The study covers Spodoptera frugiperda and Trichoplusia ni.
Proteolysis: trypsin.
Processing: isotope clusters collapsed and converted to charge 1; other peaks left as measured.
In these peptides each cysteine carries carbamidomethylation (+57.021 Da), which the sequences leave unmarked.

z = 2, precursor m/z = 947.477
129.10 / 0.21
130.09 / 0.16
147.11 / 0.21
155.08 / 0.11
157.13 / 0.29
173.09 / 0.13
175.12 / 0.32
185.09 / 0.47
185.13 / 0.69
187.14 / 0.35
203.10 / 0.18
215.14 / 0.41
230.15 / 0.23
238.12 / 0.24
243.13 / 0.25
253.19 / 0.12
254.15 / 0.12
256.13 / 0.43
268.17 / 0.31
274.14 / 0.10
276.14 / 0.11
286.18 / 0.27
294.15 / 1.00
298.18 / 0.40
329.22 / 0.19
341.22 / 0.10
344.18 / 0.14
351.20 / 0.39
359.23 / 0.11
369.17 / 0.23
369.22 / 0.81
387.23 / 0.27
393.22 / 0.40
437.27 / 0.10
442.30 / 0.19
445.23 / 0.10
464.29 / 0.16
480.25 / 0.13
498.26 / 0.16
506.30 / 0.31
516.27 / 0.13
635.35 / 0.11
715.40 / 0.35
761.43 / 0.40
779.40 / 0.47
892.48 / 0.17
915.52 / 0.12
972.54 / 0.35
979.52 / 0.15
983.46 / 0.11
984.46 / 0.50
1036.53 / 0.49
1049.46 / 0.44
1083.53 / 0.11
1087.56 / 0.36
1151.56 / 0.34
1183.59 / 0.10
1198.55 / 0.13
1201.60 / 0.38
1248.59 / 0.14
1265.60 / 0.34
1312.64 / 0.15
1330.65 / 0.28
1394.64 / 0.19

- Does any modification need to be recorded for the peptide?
  Yes, record deamidation on N8 and oxidation on M17.

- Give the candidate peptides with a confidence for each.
  IATTLENN(+0.98)GSLGSELVM(+15.99)K
Reliability: 99%
Alternatives: none found

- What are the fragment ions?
  129.10 y1-H2O+
130.09 y1-NH3+
147.11 y1+
155.08 internal AT-H2O
157.13 a2+
173.09 internal AT
185.09 internal TT-H2O
185.13 b2+
187.14 internal TL-CO
203.10 internal TT
215.14 internal TL
230.15 y2-CH4SO+
243.13 internal LE
256.13 internal ATT-H2O
268.17 b3-H2O+
274.14 internal ATT
276.14 y2-H2O+
286.18 b3+
294.15 y2+
329.22 y3-CH4SO+
344.18 internal TLE
359.23 a4+
369.22 b4-H2O+
387.23 b4+
393.22 y3+
442.30 y4-CH4SO+
445.23 internal TTLE
506.30 y4+
635.35 y5+
715.40 y7-CH4SO+
779.40 y7+
892.48 y8+
915.52 y9-CH4SO+
972.54 y10-CH4SO+
979.52 y9+
984.46 b10-H2O+
1036.53 y10+
1087.56 y11-CH4SO+
1151.56 y11+
1201.60 y12-CH4SO+
1248.59 y12-NH3+
1265.60 y12+
1330.65 y13-CH4SO+
1394.64 y13+

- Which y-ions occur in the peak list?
  y1, y2, y3, y4, y5, y7, y8, y9, y10, y11, y12 and y13.